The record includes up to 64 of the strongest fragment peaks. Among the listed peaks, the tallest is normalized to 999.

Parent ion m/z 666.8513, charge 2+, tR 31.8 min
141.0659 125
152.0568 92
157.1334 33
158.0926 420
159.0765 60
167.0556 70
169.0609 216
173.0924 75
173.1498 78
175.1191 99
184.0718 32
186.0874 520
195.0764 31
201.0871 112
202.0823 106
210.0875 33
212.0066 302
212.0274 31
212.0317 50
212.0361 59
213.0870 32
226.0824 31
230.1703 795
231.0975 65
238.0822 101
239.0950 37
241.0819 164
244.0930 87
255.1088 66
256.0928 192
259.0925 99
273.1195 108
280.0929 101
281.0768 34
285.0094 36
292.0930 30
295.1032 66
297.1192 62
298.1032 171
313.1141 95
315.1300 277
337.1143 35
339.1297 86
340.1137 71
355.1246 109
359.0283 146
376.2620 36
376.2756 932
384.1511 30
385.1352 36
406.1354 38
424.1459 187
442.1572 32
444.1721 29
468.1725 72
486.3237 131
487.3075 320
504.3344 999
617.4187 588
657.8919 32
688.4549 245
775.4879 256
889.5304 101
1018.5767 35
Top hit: NAEENSAIQK[+229.1629]
Match confidence: firm, 99%
Modifications: a TMT 6/10/11-plex tag on K10; Elemental formula: C52[13C]4H94N15[15N]O21; Calculated monoisotopic mass: 1331.6884 Da; Precursor error: -0.3 ppm; Bonds covered: 8 of 9; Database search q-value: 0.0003; Protein's organism: Mus musculus; Neutral mass: 1331.688 Da
Matched peaks:
376.2756 → y1
504.3344 → y2
617.4187 → y3
688.4549 → y4
775.4879 → y5
889.5304 → y6
1018.5767 → y7
186.0874 → b2
315.1300 → b3
444.1721 → b4
486.3237 → y2-H2O
487.3075 → y2-NH3
169.0609 → b2-NH3
297.1192 → b3-H2O
298.1032 → b3-NH3
158.0926 → a2
141.0659 → int. SA-H2O
159.0765 → int. SA
173.0924 → int. AE-CO
184.0718 → int. NS-H2O
201.0871 → int. AE
202.0823 → int. NS
226.0824 → int. EN-H2O
231.0975 → int. EE-CO
241.0819 → int. EE-H2O
244.0930 → int. EN
255.1088 → int. NSA-H2O
259.0925 → int. EE
273.1195 → int. NSA
230.1703 → whole tag

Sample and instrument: Taxon: Mus musculus. The sample: material: liver. The protein sample was treated with trypsin for digestion. MS used: Q Exactive HF.